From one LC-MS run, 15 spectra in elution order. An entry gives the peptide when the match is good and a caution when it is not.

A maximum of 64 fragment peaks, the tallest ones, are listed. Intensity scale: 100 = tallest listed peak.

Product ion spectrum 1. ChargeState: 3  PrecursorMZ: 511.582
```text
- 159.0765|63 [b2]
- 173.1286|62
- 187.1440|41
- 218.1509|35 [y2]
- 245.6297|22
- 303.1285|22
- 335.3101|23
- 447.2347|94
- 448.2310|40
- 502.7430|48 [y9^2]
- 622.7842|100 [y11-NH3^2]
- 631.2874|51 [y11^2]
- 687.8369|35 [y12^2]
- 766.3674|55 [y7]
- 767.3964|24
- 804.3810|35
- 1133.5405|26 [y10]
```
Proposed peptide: ASLQETHFDSAQAK
Confidence: 90%
Modified residues: none
Calculated mass: 1531.7267 Da
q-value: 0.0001
Order not shown by the fragments: A1-S2, T6-H7, F8-Q12, A13-K14

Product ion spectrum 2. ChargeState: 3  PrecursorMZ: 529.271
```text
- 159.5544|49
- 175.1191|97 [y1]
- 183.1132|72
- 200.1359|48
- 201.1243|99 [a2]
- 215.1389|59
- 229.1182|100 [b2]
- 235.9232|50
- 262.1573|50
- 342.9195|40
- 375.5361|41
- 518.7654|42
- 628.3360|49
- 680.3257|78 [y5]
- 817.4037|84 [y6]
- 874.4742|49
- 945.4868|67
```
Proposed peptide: EVVELAQHYENVR
Confidence: 90%
Modified residues: none
Calculated mass: 1584.7896 Da
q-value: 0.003
Order not shown by the fragments: E1-V2, V3-Q7, Y9-V12

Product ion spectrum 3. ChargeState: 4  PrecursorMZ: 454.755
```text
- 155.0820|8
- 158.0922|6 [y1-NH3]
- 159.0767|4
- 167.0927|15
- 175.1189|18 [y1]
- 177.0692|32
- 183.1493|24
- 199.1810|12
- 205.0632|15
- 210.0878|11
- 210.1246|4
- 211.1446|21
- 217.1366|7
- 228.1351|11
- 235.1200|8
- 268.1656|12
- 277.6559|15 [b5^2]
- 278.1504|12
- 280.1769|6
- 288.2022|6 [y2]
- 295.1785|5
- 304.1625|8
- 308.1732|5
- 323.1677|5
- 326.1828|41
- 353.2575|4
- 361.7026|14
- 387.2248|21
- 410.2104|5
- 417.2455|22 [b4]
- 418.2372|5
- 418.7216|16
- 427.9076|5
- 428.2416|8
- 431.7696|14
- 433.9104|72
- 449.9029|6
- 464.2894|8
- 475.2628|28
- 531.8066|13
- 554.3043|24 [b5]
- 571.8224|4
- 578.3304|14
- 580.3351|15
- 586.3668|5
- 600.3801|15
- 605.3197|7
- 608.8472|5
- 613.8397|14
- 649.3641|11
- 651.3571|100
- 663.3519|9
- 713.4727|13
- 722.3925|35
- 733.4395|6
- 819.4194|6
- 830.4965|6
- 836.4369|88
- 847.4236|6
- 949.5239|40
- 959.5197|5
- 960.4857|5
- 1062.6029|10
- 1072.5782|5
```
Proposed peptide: GIFVHRYRDAIAEIR
Confidence: 90%
Modified residues: none
Calculated mass: 1814.9904 Da
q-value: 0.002
Order not shown by the fragments: G1-V4, R6-E13

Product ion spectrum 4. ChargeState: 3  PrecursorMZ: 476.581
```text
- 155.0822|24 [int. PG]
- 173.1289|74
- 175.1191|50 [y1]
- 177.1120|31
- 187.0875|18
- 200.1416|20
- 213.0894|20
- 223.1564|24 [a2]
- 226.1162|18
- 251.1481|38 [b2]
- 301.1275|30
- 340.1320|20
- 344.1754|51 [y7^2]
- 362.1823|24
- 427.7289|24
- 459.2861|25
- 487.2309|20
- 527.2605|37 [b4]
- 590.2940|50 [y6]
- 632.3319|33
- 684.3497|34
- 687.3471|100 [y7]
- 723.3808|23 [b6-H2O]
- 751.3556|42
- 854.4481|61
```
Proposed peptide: HLFEITPGGATER
Confidence: 90%
Modified residues: none
Calculated mass: 1426.7205 Da
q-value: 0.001
Order not shown by the fragments: H1-L2, F3-E4, I5-T6, G8-E12

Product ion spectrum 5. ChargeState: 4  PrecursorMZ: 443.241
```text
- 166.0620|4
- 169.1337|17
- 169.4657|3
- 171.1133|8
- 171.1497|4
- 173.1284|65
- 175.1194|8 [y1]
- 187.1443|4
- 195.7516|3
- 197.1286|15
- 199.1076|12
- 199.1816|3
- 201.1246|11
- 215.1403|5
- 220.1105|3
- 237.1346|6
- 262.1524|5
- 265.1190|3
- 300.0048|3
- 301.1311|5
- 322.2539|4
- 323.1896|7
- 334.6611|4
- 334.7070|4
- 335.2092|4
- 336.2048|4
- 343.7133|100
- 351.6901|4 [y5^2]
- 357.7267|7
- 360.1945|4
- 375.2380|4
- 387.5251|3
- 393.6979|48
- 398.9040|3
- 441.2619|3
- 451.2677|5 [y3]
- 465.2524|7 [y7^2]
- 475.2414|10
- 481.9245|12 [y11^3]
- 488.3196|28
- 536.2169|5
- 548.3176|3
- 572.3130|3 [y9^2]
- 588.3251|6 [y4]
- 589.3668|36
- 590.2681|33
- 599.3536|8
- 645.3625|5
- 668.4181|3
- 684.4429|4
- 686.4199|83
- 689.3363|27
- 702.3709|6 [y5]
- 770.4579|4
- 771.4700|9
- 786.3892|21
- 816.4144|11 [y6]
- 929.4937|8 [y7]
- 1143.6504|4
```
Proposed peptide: GAVVHYTILNNHIYR
Confidence: 90%
Modified residues: none
Calculated mass: 1768.9373 Da
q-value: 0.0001
Order not shown by the fragments: G1-V4, H5-Y6, T7-I8, I13-Y14

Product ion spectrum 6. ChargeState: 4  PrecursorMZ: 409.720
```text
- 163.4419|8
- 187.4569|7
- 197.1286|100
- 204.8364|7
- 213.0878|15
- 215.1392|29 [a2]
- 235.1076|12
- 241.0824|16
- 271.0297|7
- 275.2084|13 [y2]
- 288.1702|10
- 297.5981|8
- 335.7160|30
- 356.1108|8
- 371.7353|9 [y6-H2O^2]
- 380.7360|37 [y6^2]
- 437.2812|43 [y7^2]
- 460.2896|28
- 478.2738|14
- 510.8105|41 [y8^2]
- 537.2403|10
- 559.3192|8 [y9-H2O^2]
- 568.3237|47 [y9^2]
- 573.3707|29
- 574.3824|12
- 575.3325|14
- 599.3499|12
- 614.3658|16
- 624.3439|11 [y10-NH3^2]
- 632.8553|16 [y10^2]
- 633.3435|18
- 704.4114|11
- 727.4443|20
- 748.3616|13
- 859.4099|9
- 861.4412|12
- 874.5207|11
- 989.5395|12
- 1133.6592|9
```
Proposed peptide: ELEEDFIRSELKK
Confidence: 99%
Modified residues: none
Calculated mass: 1634.8516 Da
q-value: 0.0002
Order not shown by the fragments: E1-E3, R8-L11

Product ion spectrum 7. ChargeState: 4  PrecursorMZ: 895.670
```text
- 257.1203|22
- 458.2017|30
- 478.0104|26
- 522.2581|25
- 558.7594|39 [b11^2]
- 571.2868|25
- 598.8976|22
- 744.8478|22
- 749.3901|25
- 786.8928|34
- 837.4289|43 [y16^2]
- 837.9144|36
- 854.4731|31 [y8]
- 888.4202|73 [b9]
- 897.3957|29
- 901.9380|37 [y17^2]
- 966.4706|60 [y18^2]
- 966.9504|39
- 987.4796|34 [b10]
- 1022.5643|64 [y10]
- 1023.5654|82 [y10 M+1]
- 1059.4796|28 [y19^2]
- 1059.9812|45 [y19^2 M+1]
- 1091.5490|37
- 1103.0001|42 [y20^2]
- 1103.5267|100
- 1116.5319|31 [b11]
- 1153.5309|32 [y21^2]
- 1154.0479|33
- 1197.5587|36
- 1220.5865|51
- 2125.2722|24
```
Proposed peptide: SNRESSGGLVEASTSWEEAQGEEHPAPAPLDVSR
Confidence: 90%
Modified residues: none
Calculated mass: 3578.6510 Da
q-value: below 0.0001
Order not shown by the fragments: S1-L9, A12-S13, A19-H24, P25-A26, P27-R34

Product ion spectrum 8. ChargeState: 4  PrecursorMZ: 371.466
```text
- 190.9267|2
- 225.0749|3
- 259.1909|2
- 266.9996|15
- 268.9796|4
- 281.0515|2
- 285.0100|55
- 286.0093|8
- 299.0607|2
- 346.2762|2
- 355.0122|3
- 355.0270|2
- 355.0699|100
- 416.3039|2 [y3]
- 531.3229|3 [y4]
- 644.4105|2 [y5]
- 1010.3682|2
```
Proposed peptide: QHAEILFLDKIR
Confidence: 90%
Modified residues: none
Calculated mass: 1481.8354 Da
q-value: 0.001
Order not shown by the fragments: Q1-F7, K10-R12

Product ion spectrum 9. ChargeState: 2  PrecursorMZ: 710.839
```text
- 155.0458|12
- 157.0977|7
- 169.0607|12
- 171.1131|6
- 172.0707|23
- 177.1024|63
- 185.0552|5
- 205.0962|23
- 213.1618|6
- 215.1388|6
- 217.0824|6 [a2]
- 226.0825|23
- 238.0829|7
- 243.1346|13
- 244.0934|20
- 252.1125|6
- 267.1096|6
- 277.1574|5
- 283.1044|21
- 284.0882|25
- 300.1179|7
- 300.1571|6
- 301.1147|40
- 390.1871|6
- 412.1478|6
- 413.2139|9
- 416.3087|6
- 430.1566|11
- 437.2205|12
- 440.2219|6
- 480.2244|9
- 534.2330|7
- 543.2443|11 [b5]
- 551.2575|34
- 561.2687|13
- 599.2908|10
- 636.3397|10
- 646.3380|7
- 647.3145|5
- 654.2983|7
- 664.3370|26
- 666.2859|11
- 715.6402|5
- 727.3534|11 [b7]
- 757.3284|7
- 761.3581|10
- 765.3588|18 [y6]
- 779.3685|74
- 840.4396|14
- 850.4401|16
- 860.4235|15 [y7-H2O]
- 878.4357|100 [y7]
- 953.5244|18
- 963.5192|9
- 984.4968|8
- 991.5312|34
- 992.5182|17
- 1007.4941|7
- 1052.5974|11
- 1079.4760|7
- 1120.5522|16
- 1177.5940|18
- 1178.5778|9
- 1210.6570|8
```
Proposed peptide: DEVQALAFDEQR
Confidence: 90%
Modified residues: none
Calculated mass: 1419.6630 Da
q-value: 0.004
Order not shown by the fragments: D1-A5, F8-R12

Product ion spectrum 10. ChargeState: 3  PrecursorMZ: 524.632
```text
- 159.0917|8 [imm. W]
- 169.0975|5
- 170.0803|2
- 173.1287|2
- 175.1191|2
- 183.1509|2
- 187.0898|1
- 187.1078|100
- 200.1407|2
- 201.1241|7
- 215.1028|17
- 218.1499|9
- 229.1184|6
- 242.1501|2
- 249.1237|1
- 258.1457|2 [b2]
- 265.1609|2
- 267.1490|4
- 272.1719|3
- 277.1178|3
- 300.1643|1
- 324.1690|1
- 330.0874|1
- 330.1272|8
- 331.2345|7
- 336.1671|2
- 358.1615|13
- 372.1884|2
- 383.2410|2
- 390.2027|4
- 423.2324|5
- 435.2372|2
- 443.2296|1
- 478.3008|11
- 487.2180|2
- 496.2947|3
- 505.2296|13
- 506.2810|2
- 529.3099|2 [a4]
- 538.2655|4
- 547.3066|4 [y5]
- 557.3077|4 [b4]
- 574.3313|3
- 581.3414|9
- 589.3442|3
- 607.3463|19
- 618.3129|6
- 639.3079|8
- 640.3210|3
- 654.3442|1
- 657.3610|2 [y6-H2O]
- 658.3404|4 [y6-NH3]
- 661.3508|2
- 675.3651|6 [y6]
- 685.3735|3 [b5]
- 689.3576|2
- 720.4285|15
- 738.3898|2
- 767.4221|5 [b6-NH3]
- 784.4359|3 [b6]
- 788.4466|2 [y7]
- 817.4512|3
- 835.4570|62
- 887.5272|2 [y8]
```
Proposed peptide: KEWIQVIQATVEK
Confidence: 90%
Modified residues: none
Calculated mass: 1570.8719 Da
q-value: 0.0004
Order not shown by the fragments: K1-E2, W3-I4, A9-K13
Looks chimeric with: DVDLEFLAK, charge 2, m/z 525.28; its peaks: b2 215.1028, y2 218.1499, b3 330.1272, y3 331.2345, y4 478.3008, y5 607.3463, y6 720.4285, y7 835.4570

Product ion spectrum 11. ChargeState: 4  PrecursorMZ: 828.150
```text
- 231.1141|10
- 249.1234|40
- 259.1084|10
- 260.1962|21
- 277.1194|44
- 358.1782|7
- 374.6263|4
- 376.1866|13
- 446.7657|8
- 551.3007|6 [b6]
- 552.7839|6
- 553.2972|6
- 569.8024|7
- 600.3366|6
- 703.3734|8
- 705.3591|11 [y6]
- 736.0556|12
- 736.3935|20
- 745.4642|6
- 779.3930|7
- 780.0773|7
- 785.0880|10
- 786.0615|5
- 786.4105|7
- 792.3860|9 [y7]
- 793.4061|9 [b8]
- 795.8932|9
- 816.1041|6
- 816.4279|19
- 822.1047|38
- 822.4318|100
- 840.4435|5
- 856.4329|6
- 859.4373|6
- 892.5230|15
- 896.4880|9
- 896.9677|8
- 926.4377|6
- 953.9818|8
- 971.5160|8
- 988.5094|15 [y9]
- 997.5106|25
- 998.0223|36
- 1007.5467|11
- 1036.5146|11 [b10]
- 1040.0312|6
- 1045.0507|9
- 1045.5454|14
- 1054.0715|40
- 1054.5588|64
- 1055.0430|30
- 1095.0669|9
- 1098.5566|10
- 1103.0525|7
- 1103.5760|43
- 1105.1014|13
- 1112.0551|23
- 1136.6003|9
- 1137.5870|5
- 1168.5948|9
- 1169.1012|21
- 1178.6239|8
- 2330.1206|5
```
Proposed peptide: GASHVVLENEIDSDPSLNDSLEPVSPEFQGK
Confidence: 60%
Lower-ranked matches: another sequence or form (40%)

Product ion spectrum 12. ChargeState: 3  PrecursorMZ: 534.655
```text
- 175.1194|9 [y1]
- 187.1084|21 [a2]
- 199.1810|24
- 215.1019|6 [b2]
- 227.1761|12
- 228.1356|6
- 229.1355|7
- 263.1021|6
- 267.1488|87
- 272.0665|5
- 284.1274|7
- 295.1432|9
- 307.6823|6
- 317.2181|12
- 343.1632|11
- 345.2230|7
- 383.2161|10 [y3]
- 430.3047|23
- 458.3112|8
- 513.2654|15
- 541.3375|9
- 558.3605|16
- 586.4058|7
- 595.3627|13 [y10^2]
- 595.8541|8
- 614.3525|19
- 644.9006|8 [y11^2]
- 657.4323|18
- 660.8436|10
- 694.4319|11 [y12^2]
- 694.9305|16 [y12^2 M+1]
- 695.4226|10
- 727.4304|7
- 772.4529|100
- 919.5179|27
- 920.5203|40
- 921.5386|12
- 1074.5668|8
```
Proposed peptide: DVVVLVILRPDAHR
Confidence: 90%
Modified residues: none
Calculated mass: 1600.9413 Da
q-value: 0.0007
Order not shown by the fragments: D1-V2, L5-D11, A12-H13

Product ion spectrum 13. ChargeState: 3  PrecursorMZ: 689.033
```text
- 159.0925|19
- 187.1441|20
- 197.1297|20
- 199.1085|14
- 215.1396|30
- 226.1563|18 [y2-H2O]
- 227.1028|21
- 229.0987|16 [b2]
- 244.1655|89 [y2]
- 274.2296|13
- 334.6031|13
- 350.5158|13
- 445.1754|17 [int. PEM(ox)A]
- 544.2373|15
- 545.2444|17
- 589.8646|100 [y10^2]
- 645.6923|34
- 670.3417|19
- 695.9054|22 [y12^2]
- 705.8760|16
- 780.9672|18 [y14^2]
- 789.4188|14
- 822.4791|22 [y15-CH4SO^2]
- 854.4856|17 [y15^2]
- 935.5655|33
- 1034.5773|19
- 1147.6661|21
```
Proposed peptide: MPEM(ox)AVPDVRLPEVQLPK
Confidence: 85%
Lower-ranked matches: another sequence or form (15%)
Modified residues: oxidation on M4
Calculated mass: 2064.0748 Da
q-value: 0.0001
Order not shown by the fragments: M1-P2, A5-V6, P7-D8, V9-L16, P17-K18

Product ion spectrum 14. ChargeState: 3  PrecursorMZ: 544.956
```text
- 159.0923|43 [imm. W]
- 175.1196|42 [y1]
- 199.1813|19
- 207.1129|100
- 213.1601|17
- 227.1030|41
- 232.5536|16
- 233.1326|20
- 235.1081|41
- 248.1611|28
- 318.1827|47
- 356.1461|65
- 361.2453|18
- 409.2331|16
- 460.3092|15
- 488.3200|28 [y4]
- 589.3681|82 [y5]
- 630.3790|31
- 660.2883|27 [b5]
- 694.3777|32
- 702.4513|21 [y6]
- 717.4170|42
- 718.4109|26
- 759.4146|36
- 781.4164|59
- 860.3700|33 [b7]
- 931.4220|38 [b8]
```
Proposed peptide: MREWGAEALTSLIR
Confidence: 90%
Modified residues: none
Calculated mass: 1631.8454 Da
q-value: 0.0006
Order not shown by the fragments: M1-G5, A6-E7, S11-I13

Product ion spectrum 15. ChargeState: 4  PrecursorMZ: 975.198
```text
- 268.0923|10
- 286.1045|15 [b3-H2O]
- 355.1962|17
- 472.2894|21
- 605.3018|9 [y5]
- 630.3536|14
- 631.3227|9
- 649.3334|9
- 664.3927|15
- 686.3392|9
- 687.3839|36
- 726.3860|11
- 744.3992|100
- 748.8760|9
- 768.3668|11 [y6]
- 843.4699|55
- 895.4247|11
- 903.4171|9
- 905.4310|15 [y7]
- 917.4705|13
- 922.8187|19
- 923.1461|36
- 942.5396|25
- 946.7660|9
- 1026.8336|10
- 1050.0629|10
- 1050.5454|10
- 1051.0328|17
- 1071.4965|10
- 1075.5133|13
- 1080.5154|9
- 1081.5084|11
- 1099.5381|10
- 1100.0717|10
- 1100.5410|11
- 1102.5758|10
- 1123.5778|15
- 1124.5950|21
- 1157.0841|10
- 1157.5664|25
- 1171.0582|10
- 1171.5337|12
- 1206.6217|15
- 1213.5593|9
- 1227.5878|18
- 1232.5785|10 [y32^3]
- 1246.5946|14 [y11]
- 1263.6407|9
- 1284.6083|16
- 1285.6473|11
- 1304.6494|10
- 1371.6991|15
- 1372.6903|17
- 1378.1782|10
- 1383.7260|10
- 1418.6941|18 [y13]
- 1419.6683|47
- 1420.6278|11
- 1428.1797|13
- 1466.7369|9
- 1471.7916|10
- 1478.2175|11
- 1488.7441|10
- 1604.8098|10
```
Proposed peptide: DSTFNAWTGLNDINAEHM(ox)FLWTAGQGVHYTNWGK
Confidence: 60%
Lower-ranked matches: another sequence or form (40%)

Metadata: Sample source (organism): Mus musculus. The digestion used trypsin. Which instrument and fragmentation? Orbitrap Exploris 480 and HCD.